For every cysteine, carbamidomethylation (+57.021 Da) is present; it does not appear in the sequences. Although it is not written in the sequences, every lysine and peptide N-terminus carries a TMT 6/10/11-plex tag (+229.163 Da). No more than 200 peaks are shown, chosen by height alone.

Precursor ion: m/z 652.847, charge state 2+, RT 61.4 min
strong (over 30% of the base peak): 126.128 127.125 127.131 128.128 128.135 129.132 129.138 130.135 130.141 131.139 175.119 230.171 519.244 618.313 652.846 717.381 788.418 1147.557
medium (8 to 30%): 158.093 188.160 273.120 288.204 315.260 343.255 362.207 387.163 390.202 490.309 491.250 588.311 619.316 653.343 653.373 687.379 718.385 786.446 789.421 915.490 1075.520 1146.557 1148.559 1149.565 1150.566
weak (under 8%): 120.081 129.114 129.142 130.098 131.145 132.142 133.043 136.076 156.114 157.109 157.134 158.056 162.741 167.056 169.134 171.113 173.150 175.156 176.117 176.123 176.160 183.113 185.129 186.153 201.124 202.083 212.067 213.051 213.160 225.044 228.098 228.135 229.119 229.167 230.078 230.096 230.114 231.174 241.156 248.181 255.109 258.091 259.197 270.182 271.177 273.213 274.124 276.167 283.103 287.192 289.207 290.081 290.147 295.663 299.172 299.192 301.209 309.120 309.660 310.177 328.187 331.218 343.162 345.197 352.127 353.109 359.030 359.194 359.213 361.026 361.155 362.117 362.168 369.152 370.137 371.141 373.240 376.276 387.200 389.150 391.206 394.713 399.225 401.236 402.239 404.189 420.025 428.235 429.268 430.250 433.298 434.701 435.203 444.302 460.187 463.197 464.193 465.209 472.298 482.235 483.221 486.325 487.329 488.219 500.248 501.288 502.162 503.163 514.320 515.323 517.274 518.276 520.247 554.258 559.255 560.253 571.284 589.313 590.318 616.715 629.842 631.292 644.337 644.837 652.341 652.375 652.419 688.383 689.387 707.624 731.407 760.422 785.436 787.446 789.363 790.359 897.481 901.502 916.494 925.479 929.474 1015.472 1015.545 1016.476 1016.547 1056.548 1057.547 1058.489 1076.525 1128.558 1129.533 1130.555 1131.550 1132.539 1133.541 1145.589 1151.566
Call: CEVVALNDR
Confidence: 99%
Modified residues: only the fixed ones; Protein: Junctional adhesion molecule C (Jam3, Q9D8B7); Taxon: Mus musculus; Measured neutral mass: 1303.679 Da; Stretches of unproven order: none
Peak assignments: y1 at 175.119; y2 at 290.147; y3 at 404.189; y4 at 517.274; y5 at 588.311; y6 at 687.379; y7 at 786.446; y8 at 915.490; b1 at 390.202; b2 at 519.244; b3 at 618.313; b4 at 717.381; b5 at 788.418; b6 at 901.502; b7 at 1015.545; y1-H2O at 157.109; y1-NH3 at 158.093; y2-NH3 at 273.120; y3-NH3 at 387.163; y4-NH3 at 500.248; y5-NH3 at 571.284; y8-H2O at 897.481; a1 at 362.207; a2 at 491.250; a3 at 590.318; a4 at 689.387; a5 at 760.422; p-NH3 2+ at 644.337; p 2+ at 652.846; internal-AL-CO at 157.134; internal-VA at 171.113; internal-AL at 185.129; internal-EV-CO at 201.124; internal-ND-CO at 202.083; internal-LN at 228.135; internal-EV at 229.119; internal-ND at 230.078; internal-VVA at 270.182; internal-ALN at 299.172; internal-EVV-H2O at 310.177; internal-EVV at 328.187; internal-LND at 343.162; internal-EVVA at 399.225; imm R at 129.114; imm C(cam) at 133.043; whole tag at 230.171; tag reporter at 126.128; tag reporter at 127.125; tag reporter at 127.131; tag reporter at 128.128; tag reporter at 128.135; tag reporter at 129.132; tag reporter at 129.138; tag reporter at 129.142; tag reporter at 130.135; tag reporter at 130.141; tag reporter at 131.139; tag reporter at 131.145; tag reporter isotope at 132.142; y1 isotope at 176.123; whole tag isotope at 231.174; y2-NH3 isotope at 274.124; b1 isotope at 391.206; y4 isotope at 518.276; b2 isotope at 520.247; y5 isotope at 589.313; b3 isotope at 619.316; p-NH3 2+ isotope at 644.837; p 2+ isotope at 653.343; y6 isotope at 688.383; b4 isotope at 718.385; y7 isotope at 787.446; b5 isotope at 789.421; y8 isotope at 916.494; b7 isotope at 1016.547

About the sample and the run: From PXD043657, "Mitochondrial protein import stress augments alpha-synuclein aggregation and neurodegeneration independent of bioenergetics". Sample source (organism): Mus musculus. Digestion of the proteins employed trypsin. Recorded on Orbitrap Fusion Lumos.